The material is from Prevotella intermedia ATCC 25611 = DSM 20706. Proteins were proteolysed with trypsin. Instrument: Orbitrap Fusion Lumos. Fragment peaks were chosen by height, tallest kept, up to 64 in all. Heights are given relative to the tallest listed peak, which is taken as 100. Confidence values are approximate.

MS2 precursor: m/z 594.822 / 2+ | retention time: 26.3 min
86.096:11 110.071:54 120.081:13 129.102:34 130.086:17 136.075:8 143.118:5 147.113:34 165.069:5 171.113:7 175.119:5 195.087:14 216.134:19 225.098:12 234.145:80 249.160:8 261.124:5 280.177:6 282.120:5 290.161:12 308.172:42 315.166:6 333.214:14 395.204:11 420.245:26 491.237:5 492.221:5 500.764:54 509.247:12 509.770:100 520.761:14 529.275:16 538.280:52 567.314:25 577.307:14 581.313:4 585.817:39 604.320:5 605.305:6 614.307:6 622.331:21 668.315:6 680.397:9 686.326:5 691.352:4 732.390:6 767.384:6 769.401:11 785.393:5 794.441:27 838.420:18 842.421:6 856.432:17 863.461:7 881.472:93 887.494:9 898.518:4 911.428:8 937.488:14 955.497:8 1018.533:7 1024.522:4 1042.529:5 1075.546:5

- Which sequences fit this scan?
  LGHSNIFSVSK (prob. 99%)

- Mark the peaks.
  509.770 (y(9)++), 881.472 (y(8)+), 234.145 (y(2)+), 110.071 (imm H), 500.764 (y(9)-H2O++), 538.280 (y(10)++), 308.172 (b(3)+), 585.817 (p-H2O++), 147.113 (y(1)+), 129.102 (y(1)-H2O+), 794.441 (y(7)+), 420.245 (y(4)+), 567.314 (y(5)+), 622.331 (b(6)+), 216.134 (y(2)-H2O+), 838.420 (b(8)-H2O+), 856.432 (b(8)+), 130.086 (y(1)-NH3+), 529.275 (y(10)-H2O++), 333.214 (y(3)+), 937.488 (b(9)-H2O+), 195.087 (int GH), 120.081 (imm F), 509.247 (b(5)+), 290.161 (b(3)-H2O+), 225.098 (int HS), 769.401 (b(7)+), 395.204 (b(4)+), 86.096 (imm L/I), 680.397 (y(6)+), 955.497 (b(9)+), 1018.533 (y(9)+), 863.461 (y(8)-H2O+), 171.113 (b(2)+), 280.177 (a(3)+), 605.305 (b(6)-NH3+), 315.166 (int SNI), 1075.546 (y(10)+), 604.320 (b(6)-H2O+), 282.120 (int GHS), 492.221 (b(5)-NH3+), 1042.529 (b(10)+), 143.118 (a(2)+), 491.237 (b(5)-H2O+), 1024.522 (b(10)-H2O+)

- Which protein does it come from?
  Serine hydrolase (CUB97_03690, A0A2M8M8A1), residues 119 to 129 (not unique: other genes encoding it, 10).

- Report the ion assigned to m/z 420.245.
  The annotation at m/z 420.245 is y(4)+, which stands for the last 4 residues (SVSK), charge 1+.

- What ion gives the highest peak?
  Assignment for m/z 509.770: y(9)++, i.e. the last 9 residues (HSNIFSVSK), charge 2+.